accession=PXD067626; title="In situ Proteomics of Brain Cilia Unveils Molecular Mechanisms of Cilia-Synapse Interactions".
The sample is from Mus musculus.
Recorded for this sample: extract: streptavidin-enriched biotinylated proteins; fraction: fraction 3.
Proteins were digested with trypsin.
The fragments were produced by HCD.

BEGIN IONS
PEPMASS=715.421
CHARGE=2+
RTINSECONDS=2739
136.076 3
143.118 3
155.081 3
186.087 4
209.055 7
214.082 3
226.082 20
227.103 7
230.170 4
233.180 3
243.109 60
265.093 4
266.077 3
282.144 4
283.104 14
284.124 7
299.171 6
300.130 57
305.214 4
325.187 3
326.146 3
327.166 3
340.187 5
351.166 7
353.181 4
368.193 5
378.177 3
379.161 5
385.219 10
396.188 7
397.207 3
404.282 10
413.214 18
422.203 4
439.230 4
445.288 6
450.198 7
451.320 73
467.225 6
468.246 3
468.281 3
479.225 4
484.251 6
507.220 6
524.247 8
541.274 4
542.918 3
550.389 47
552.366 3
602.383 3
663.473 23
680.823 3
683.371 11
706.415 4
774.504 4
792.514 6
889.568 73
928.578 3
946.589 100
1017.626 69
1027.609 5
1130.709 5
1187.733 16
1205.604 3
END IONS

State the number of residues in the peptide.
Length: 11 residues.

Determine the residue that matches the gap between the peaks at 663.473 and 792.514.
The step is 129.041; glutamate (E) has residue mass 129.043 and matches it.

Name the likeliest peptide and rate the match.
* NQGLAGPELVK[TMTpro], 0.99

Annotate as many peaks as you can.
m/z 946.589: y6
m/z 451.320: y1
m/z 889.568: y5
m/z 1017.626: y7
m/z 243.109: b2
m/z 300.130: b3
m/z 550.389: y2
m/z 663.473: y3
m/z 226.082: b2-NH3
m/z 413.214: b4
m/z 1187.733: y9
m/z 283.104: b3-NH3
m/z 385.219: a4
m/z 524.247: b6-NH3
m/z 284.124: GPE internal
m/z 227.103: PE internal
m/z 396.188: b4-NH3
m/z 445.288: y5^2
m/z 467.225: b5-NH3
m/z 792.514: y4
m/z 484.251: b5
m/z 299.171: QGL internal
m/z 340.187: PEL internal
m/z 1130.709: y8
m/z 706.415: prec-H2O^2
m/z 774.504: y4-H2O
m/z 541.274: b6
m/z 305.214: whole tag
m/z 186.087: QG internal
m/z 397.207: GPEL internal
m/z 155.081: GP internal
m/z 928.578: y6-H2O

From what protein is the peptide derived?
Microtubule-associated protein 6 (Map6, Q7TSJ2), residues 762 to 772.

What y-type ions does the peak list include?
y1, y2, y3, y4, y5, y6, y7, y8 and y9.

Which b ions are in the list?
b2, b3, b4, b5 and b6.

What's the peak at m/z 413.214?
Peak at m/z 413.214, assigned b4: the first 4 residues (NQGL), charge 1+.